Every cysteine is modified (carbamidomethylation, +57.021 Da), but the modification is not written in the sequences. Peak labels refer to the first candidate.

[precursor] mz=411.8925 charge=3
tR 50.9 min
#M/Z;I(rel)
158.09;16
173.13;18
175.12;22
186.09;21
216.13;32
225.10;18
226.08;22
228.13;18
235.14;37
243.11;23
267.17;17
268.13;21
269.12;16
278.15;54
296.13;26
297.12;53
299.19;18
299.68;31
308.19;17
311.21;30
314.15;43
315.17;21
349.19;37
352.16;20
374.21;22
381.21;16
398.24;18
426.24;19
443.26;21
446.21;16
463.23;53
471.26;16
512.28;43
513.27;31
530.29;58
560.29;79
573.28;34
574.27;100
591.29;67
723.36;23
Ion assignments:
ion	m/z
y5-NH3	574.27
y5	591.29
b5	530.29
y2	278.15
y4	463.23
internal-QNA	314.15
b5-H2O	512.28
y3	349.19
b2	216.13
b5-NH3	513.27
b3-H2O	311.21
internal-QN	243.11
internal-LNS	315.17
internal-NA	186.09
b4	443.26
b4-NH3	426.24
internal-LN	228.13
internal-NA-CO	158.09
y4-NH3	446.21
What it could be:
- SKLNSLQNAMK	99%
Molecular formula: C51H92N16O17S
Theoretical neutral mass: 1232.6547 Da
Mass error: +0.8 ppm
Share of listed intensity explained: 57%
Cleavages seen: 7 of 10
Source protein: ATP synthase subunit delta (atpH, Q5LNN8)
Location: 173-183

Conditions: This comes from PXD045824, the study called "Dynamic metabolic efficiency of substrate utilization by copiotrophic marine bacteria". Organisms in this study: Alteromonas macleodii and Ruegeria pomeroyi DSS-3. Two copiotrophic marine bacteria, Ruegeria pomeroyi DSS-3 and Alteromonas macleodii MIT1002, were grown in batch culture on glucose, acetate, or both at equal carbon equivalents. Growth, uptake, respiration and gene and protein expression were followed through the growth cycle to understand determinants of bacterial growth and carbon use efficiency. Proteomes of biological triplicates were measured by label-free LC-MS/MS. Sample conditions: strain: DSS-3; material: cells; medium: glucose + acetate. Cleaved with trypsin. Instrument for these spectra: Orbitrap Fusion.